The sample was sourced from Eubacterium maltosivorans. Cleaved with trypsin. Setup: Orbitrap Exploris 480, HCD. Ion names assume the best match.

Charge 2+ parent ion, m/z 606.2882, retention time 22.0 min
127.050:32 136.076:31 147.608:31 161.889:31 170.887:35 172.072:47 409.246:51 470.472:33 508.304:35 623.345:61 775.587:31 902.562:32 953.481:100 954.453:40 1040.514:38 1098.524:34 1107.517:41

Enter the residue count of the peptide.
The peptide has 11 residues.

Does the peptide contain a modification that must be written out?
None to report.

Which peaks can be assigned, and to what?
409.25 y3 +YVK; 623.35 y5 +DV; 953.48 y8 +GSW; 1040.51 y9 +S; 172.07 b2 +NG; 136.08 imm Y

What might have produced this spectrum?
NGSGSWDVYVK
Confidence: high, 99%

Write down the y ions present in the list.
y3, y5, y8 and y9.